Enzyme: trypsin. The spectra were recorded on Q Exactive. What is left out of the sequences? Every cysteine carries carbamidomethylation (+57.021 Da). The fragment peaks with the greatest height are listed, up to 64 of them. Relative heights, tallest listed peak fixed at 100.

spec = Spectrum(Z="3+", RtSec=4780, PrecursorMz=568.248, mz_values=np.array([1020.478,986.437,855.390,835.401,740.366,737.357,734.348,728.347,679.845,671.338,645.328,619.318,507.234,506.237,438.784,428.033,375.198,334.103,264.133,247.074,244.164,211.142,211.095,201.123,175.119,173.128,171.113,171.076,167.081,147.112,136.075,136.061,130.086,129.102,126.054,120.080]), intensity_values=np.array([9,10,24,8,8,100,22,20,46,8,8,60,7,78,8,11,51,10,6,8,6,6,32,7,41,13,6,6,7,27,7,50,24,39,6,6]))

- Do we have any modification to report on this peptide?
  Yes, the peptide is modified: phosphorylation on S3.

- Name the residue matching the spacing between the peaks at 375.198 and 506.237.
  A residue mass of 131.040, that of methionine (M), matches the observed gap of 131.039.

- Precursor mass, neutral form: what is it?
  Subtract 1.00728 from the m/z and multiply the result by 3: 1701.722 Da.

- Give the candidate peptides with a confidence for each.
  1) MDS(+79.97)LRGQTDLMAER: 0.98

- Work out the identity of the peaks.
  y1 175.119
y3 375.198
y4 506.237
y5 619.318
y6 734.348
y7 835.401
y9 1020.478
y11^2 645.328
b2 247.074
y12-H3PO4^2 679.845
y13-H3PO4^2 737.357
b9-H3PO4 986.437

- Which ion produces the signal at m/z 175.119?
  Ion: y1. m/z: 175.119. Corresponds to the last residue (R), charge 1+.

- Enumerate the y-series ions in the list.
  y1, y3, y4, y5, y6, y7, y9 and y11.

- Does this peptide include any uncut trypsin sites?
  Yes, 1: after R5.